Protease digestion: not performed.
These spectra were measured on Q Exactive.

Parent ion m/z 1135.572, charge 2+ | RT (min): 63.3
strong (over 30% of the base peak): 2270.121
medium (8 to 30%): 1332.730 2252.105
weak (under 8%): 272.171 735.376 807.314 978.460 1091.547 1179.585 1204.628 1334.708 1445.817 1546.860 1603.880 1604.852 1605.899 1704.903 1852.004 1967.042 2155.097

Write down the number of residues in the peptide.
Length: 20 residues.

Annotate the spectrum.
2270.121 -> precursor | 1332.730 -> y11 | 1204.628 -> y10 | 2155.097 -> y19 | 1852.004 -> y16 | 978.460 -> y8 | 1091.547 -> y9 | 1603.880 -> y14 | 1704.903 -> y15 | 1445.817 -> y12 | 272.171 -> y2 | 807.314 -> b8-H2O | 1967.042 -> y17 | 1179.585 -> b11 | 1546.860 -> y13 | 735.376 -> y6

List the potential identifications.
* DSTDFTGTIKLLNENSYVPR: high, 99%

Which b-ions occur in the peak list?
b11.

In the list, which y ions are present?
y2, y6, y8, y9, y10, y11, y12, y13, y14, y15, y16, y17 and y19.

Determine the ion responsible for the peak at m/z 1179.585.
The ion b11 gives the peak at m/z 1179.585; it corresponds to the first 11 residues (DSTDFTGTIKL), charge 1+.

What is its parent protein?
Transferrin receptor protein 1 (TFRC, P02786), residues 136 to 155.